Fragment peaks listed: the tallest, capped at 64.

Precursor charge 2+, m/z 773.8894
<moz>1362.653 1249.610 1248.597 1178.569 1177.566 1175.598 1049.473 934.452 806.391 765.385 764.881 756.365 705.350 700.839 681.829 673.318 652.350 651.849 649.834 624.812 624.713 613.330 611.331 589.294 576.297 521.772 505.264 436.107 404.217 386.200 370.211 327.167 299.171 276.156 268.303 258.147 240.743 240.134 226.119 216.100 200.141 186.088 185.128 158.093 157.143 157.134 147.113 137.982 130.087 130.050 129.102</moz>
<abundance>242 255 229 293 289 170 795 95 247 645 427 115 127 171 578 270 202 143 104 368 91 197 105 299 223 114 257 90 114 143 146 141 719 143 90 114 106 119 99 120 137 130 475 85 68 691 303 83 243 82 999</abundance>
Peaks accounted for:
m/z 129.10: y1-H2O
m/z 130.09: y1-NH3
m/z 147.11: y1
m/z 157.13: a2
m/z 158.09: int. NA-CO
m/z 185.13: b2
m/z 186.09: int. NA
m/z 200.14: int. AK
m/z 258.15: y2-H2O
m/z 276.16: y2
m/z 299.17: b3
m/z 370.21: b4
m/z 386.20: y3-H2O
m/z 404.22: y3
m/z 505.26: y4
m/z 521.77: b10^2+
m/z 576.30: y5
m/z 589.29: y10^2+
m/z 613.33: b6
m/z 624.81: y11^2+
m/z 673.32: y12-NH3^2+
m/z 681.83: y12^2+
m/z 700.84: b13^2+
m/z 705.35: y6
m/z 764.88: precursor-H2O^2+
m/z 765.39: precursor-NH3^2+
m/z 806.39: y7
m/z 934.45: y8
m/z 1049.47: y9
m/z 1177.57: y10
m/z 1178.57: y10 isotope
m/z 1248.60: y11
m/z 1249.61: y11 isotope
m/z 1362.65: y12
Best candidate: AINAKDQTEATQEK
Assignment confidence: confident, 99%
Runners-up: none close
PTMs: none
Calculated monoisotopic mass: 1545.7635 Da
Mass error: +0.5 ppm
Bond coverage: 12 of 13
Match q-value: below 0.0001
Measured neutral mass: 1545.764 Da
Order taken from the database: A1-I2

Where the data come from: Species in the dataset: Homo sapiens and Mus musculus. The digest was prepared with trypsin. The experiment used Q Exactive as its mass spectrometer.